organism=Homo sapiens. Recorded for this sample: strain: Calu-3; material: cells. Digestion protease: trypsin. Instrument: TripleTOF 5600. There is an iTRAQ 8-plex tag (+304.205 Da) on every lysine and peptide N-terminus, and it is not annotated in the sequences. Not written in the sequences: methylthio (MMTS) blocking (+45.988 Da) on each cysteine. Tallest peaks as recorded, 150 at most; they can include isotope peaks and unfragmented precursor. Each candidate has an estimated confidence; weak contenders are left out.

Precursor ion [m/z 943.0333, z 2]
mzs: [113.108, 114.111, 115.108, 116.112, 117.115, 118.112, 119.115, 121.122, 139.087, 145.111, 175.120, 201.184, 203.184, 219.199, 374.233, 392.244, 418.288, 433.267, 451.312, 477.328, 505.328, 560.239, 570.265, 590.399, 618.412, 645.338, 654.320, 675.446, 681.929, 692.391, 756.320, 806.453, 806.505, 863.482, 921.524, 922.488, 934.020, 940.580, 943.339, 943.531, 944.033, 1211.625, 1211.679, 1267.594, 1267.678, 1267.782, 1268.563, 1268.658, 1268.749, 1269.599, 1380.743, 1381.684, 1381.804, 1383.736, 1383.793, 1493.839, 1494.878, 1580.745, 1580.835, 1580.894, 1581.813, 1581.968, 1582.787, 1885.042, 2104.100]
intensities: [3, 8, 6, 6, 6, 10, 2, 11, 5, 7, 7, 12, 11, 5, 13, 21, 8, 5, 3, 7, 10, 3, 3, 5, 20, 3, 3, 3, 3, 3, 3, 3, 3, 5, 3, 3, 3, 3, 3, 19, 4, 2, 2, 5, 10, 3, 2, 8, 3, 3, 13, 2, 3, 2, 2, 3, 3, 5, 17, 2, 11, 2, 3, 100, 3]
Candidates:
1. SIIGMGTGAGAYILTR: 99%
Modified residues: only the fixed ones | Calculated monoisotopic mass: 1884.0446 Da | Share of listed intensity explained: 34% | Cleavages seen: 8 of 15 | Source protein: Protein NDRG1 (NDRG1, Q92597)
Labelled peaks:
reporter 113.108
reporter 114.111
reporter 115.108
reporter 116.112
reporter 117.115
reporter 118.112
reporter 119.115
reporter 121.122
y1 175.120
b1 392.244
a2 477.328
b2 505.328
b3 618.412
b4 675.446
b6 863.482
y9 921.524
precursor-H2O²⁺ 934.020
y13 1267.678
y14 1380.743
b12 1383.736
y15 1493.839